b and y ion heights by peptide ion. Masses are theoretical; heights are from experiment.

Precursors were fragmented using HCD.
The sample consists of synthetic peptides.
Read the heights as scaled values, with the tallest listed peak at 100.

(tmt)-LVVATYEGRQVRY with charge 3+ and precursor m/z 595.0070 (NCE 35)
	[442.323, 100] b2
	[389.720, 98] y6²⁺
	[612.428, 98] b4
	[541.391, 78] b3
	[713.476, 59] b5
	[343.254, 53] b1
	[720.883, 29] y12²⁺
	[565.309, 26] y4
	[778.432, 21] y6
	[182.081, 17] y1
	[1005.582, 16] b7
	[723.419, 15] b11²⁺
	[671.349, 13] y11²⁺
	[673.885, 13] b10²⁺
	[609.856, 12] b9²⁺
	[876.539, 12] b6
	[338.182, 9] y2

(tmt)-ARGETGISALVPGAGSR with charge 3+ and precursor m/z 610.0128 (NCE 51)
	[544.284, 100] y6
	[447.231, 60] y5
	[501.283, 56] b8²⁺
	[401.224, 52] b6²⁺
	[175.119, 49] y1
	[457.766, 31] b7²⁺
	[801.442, 22] b6
	[301.207, 17] b1
	[643.372, 17] b4
	[390.210, 16] y4
	[322.190, 14] b4²⁺
	[272.646, 12] y6²⁺
	[536.801, 11] b9²⁺
	[1001.558, 11] b8
	[319.172, 10] y3
	[756.436, 10] y8
	[914.526, 10] b7
	[229.158, 8] b2²⁺
	[262.151, 7] y2
	[1072.595, 7] b9
	[372.714, 5] b5²⁺
	[744.420, 5] b5
	[827.473, 4] y9
	[1027.589, 4] y11
	[257.669, 3] b3²⁺
	[378.722, 2] y8²⁺
	[593.343, 1] b10²⁺
	[1185.679, 1] b10

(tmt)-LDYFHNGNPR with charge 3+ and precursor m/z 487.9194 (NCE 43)
	[458.281, 100] b2
	[557.279, 31] y5
	[621.345, 31] b3
	[175.119, 18] y1
	[443.236, 17] y4
	[272.172, 12] y2
	[343.254, 10] b1
	[768.413, 10] b4
	[694.338, 8] y6
	[347.673, 5] y6²⁺
	[453.240, 2] b5²⁺
	[386.215, 1] y3
	[510.261, 1] b6²⁺
	[841.406, 1] y7

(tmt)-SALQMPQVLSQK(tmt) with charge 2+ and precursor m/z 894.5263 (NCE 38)
	[629.382, 100] b4
	[388.239, 47] b2
	[501.323, 47] b3
	[1028.630, 46] y7
	[760.422, 44] b5
	[591.366, 35] y3
	[376.276, 34] y1
	[704.450, 27] y4
	[317.202, 21] b1
	[504.334, 17] y2
	[803.519, 12] y5
	[985.534, 11] b7
	[1159.671, 9] y8
	[1084.602, 8] b8
	[1197.686, 5] b9
	[931.577, 4] y6
	[1287.729, 3] y9
	[1400.813, 2] y10
	[857.475, 1] b6
	[1284.718, 1] b10

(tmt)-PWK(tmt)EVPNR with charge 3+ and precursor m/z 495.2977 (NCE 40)
	[500.305, 100] b4²⁺
	[175.119, 94] y1
	[485.283, 54] y4
	[386.215, 48] y3
	[435.784, 38] b3²⁺
	[549.839, 24] b5²⁺
	[614.326, 17] y5
	[513.302, 13] b2
	[1157.663, 10] y7
	[579.335, 8] y7²⁺
	[971.584, 5] y6
	[289.162, 4] y2
	[327.223, 2] b1

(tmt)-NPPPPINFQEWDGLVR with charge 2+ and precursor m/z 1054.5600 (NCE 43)
	[444.293, 100] y4
	[344.213, 91] b1
	[175.119, 33] y1
	[441.266, 32] b2
	[745.399, 12] y6
	[1473.749, 10] y12
	[785.904, 9] y13²⁺
	[874.442, 9] y7
	[1570.801, 7] y13
	[1149.569, 6] y9
	[1263.612, 6] y10
	[274.187, 4] y2
	[559.320, 4] y5
	[1002.500, 4] y8
	[1376.696, 3] y11
	[1667.854, 3] y14

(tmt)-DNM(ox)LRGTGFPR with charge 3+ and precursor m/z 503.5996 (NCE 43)
	[459.240, 100] b2
	[634.331, 74] y6
	[175.119, 61] y1
	[476.262, 50] y4
	[345.197, 47] b1
	[272.172, 31] y2
	[452.262, 23] y8²⁺
	[577.309, 16] y5
	[606.275, 9] b3
	[395.720, 8] y7²⁺
	[419.240, 8] y3
	[545.779, 8] b8²⁺
	[210.124, 4] y3²⁺
	[619.313, 4] b9²⁺
	[289.158, 2] y5²⁺
	[438.234, 2] b5²⁺
	[517.269, 2] b7²⁺
	[582.801, 2] y10²⁺
	[719.360, 2] b4
	[136.589, 1] y2²⁺

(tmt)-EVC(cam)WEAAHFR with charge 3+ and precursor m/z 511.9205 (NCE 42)
	[359.213, 100] b1
	[618.312, 99] b3
	[458.281, 92] b2
	[601.320, 70] y5
	[175.119, 42] y1
	[530.283, 36] y4
	[322.187, 34] y2
	[730.363, 28] y6
	[230.127, 26] y3²⁺
	[804.391, 19] b4
	[265.645, 7] y4²⁺
	[916.442, 6] y7
	[933.434, 5] b5
	[301.164, 3] y5²⁺
	[1004.471, 2] b6

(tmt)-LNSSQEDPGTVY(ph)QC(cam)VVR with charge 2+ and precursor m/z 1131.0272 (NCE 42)
	[1003.489, 100] b7
	[1258.565, 76] y10
	[175.119, 71] y1
	[343.254, 67] b1
	[457.297, 54] b2
	[544.329, 28] b3
	[759.420, 27] b5
	[888.462, 25] b6
	[631.361, 23] b4
	[373.256, 17] y3
	[274.187, 15] y2
	[661.345, 13] y5
	[904.375, 10] y6
	[533.286, 9] y4
	[1104.491, 7] y8
	[1157.564, 7] b9

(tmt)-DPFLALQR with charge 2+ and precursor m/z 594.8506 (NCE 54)
	[345.197, 100] b1
	[175.119, 59] y1
	[589.318, 42] b3
	[442.250, 30] b2
	[702.402, 11] b4
	[303.178, 8] y2
	[844.504, 6] y7
	[416.262, 4] y3
	[487.299, 4] y4
	[600.383, 3] y5
	[773.440, 2] b5
	[747.451, 1] y6